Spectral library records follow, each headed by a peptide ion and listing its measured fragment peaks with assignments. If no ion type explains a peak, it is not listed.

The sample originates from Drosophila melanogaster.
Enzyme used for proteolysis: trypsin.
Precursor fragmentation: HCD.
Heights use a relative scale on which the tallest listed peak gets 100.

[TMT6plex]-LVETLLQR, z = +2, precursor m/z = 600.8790
101.071/9 immonium Q
112.087/7 immonium R-NH3
158.092/16 y1-NH3
175.119/70 y1
187.144/7 int(TL-CO)
213.087/7 int(ET-H2O)
215.139/7 int(TL)
229.118/13 int(VE)
230.170/100 cleaved tag
231.098/6 int(ET)
242.150/13 int(LQ)
286.151/25 y2-NH3
303.178/9 y2
312.156/10 int(VET-H2O)
315.259/24 a1
326.171/10 int(ETL-H2O)
330.166/14 int(VET)
343.254/37 b1
344.181/7 int(ETL)
399.235/9 y3-NH3
442.323/16 b2
443.250/8 int(VETL)
529.345/8 y4
543.372/6 a3
571.366/40 b3
630.394/15 y5
644.418/14 a4
654.404/20 b4-H2O
672.414/51 b4
757.502/11 a5
759.436/7 y6
767.488/6 b5-H2O
785.499/20 b5
858.504/8 y7
898.578/4 b6
Posterior probability: 0.99

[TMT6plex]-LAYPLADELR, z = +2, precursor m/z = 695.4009
112.087/6 immonium R-NH3
136.076/14 immonium Y
158.092/23 y1-NH3
175.119/57 y1
183.149/22 int(PL-CO)
211.144/17 int(PL)
230.170/100 cleaved tag
271.177/16 y2-NH3
282.181/19 int(PLA)
288.203/40 y2
315.259/26 a1
316.114/12 int(ADE)
343.254/47 b1
397.208/19 int(PLAD)
414.291/50 b2
417.245/26 y3
526.251/8 int(PLADE)
549.360/11 a3
577.355/56 b3
813.448/13 y7
976.512/7 y8
Posterior probability: 0.99

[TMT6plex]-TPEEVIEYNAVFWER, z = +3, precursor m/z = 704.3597
102.055/8 immonium E
112.087/3 immonium R-NH3
120.081/15 immonium F
136.076/49 immonium Y
158.092/13 y1-NH3
159.092/21 immonium W
175.119/33 y1
186.087/8 int(NA)
215.139/5 int(IE-CO)
227.103/9 int(PE)
230.170/30 cleaved tag
243.134/7 int(IE)
278.114/13 int(YN)
285.156/8 int(NAV)
287.135/9 y2-NH3
288.134/3 int(WE-CO)
303.223/13 a1
304.161/7 y2
306.160/11 int(FW-CO)
316.129/5 int(WE)
331.218/50 b1
334.155/7 int(FW)
349.151/11 int(YNA)
356.145/8 int(PEE)
389.146/9 int(EYN-H2O)
407.156/3 int(EYN)
473.214/10 y3-NH3
490.241/10 y3
529.318/6 a3
557.314/27 b3
620.283/3 y4-NH3
637.309/16 y4
658.361/26 a4
668.345/4 b4-H2O
686.356/100 b4
736.378/9 y5
757.430/15 a5
785.424/44 b5
807.415/7 y6
870.515/3 a6
898.509/9 b6
921.459/11 y7
1027.551/7 b7
1084.521/9 y8
1213.562/7 y9
Posterior probability: 0.99

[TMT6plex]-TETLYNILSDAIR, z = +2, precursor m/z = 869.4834
136.076/100 immonium Y
158.092/25 y1-NH3
175.119/89 y1
230.170/95 cleaved tag
271.176/19 y2-NH3
274.103/14 int(SDA)
303.223/19 a1
331.218/18 b1
359.240/98 y3
391.198/27 int(LYN)
432.266/14 a2
460.260/35 b2
533.313/13 a3
561.308/42 b3
646.396/16 a4
674.393/57 b4
837.456/35 b5
951.497/47 b6
1064.575/16 b7
Posterior probability: 0.98